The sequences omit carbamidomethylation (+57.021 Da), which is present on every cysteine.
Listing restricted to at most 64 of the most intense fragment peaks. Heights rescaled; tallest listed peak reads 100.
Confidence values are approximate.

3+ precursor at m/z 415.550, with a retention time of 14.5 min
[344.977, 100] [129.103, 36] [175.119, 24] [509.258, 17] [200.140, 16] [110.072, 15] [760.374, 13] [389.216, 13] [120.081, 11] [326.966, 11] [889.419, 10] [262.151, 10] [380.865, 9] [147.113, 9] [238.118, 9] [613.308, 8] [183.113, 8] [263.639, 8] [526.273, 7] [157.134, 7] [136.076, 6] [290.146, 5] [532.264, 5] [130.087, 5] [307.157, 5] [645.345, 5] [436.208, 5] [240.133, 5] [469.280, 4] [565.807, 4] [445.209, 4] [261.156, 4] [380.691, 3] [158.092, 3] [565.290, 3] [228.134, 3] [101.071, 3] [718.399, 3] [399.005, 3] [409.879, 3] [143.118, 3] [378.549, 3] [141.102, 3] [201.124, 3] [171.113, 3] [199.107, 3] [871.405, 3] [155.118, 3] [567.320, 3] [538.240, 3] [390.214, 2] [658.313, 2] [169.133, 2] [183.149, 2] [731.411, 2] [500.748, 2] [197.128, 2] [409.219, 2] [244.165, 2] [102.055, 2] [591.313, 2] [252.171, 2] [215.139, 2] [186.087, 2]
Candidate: NLKEFSHVDR - 0.99
Chemical formula: C54H85N17O17
Calculated monoisotopic mass: 1243.6309 Da
Protein match: histidine kinase (VC_1084, Q9KT21)
Fragment ions:
175.119,y1
290.146,y2
389.216,y3
526.273,y4
263.639,y4++
613.308,y5
307.157,y5++
760.374,y6
380.691,y6++
889.419,y7
445.209,y7++
509.258,y8++
565.807,y9++
228.134,b2
158.092,y1-NH3
871.405,y7-H2O
436.208,y7-H2O++
500.748,y8-NH3++
200.140,a2
409.879,p-NH3+++
102.055,immonium E
110.072,immonium H
120.081,immonium F

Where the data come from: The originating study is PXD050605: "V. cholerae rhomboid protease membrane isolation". Sample origin: Vibrio cholerae O1 biovar El Tor str. N16961. Experimental condition: strain: N16961; material: membrane fraction; fraction: gel band 10. For digestion, trypsin was used. Instrument = Orbitrap Fusion Lumos.